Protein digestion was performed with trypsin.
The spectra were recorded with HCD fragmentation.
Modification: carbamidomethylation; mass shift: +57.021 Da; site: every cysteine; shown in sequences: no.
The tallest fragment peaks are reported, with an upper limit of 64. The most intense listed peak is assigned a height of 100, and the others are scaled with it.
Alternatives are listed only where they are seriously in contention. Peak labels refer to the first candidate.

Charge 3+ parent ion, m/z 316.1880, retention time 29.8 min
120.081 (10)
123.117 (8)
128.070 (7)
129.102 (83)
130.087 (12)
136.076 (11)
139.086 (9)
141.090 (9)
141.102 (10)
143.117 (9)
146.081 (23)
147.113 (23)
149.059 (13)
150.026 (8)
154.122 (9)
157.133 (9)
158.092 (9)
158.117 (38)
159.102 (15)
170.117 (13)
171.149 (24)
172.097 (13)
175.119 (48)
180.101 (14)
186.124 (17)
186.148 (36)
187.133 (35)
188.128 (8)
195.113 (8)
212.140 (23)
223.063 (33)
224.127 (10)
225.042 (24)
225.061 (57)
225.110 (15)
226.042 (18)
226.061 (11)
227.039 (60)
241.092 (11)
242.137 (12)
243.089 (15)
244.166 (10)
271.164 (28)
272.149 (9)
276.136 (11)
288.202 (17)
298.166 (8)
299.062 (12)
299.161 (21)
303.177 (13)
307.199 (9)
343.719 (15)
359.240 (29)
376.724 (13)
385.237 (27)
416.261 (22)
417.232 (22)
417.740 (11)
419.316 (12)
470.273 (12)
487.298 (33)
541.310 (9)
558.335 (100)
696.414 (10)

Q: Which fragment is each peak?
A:
mz,ion
175.119,y1
288.202,y2
359.240,y3
487.298,y4
558.335,y5
343.719,y6 2+
417.232,y7 2+
195.113,b3 2+
158.092,y1-NH3
470.273,y4-NH3
541.310,y5-NH3
385.237,y7-CH4SO 2+

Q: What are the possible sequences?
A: IM[+15.9949]KAQALR
Confidence: almost certain

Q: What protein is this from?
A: Putative heat shock protein HSP 90-alpha A4 (HSP90AA4P, Q58FG1), residues 301 to 308; the same sequence is also encoded elsewhere (other genes: 3).

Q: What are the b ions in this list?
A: b3.

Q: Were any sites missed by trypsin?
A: Missed sites: 1, after K3.

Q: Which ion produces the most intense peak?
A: The m/z 558.335 peak is y5, meaning the last 5 residues (AQALR), charge 1+.